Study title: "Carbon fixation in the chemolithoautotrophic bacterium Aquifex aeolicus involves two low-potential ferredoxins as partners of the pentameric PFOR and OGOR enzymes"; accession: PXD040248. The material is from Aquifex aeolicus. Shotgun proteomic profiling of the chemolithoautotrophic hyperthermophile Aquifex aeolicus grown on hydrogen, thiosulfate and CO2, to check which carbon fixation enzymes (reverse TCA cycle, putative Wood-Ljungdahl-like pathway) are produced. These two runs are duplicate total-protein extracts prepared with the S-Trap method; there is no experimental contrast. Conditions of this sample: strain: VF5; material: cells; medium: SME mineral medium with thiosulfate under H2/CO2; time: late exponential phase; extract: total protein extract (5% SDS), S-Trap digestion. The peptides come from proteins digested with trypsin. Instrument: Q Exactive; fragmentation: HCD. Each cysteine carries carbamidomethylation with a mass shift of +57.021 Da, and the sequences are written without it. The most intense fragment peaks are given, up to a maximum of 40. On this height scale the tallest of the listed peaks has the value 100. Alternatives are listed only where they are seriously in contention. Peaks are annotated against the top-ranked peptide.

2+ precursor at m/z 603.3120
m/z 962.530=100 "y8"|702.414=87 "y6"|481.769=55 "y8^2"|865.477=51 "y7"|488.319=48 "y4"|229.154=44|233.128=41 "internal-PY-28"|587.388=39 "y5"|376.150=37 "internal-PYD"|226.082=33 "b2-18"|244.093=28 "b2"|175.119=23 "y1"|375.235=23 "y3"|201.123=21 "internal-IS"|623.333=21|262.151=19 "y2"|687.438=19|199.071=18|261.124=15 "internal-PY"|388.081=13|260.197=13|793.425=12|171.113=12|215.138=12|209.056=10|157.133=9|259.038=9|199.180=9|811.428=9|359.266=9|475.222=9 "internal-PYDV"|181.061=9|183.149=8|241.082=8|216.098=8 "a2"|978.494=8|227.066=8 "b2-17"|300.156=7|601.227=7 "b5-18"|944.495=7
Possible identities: {"ENPYDVLISR": "firm"}
Modified residues: none | Molecular formula: C53H84N14O18 | Precursor mass error: +0.5 ppm | Matched intensity: 71% | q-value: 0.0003 | Organism: Aquifex aeolicus | Measured neutral mass: 1204.609 Da | Residues the ladder does not order: E1-N2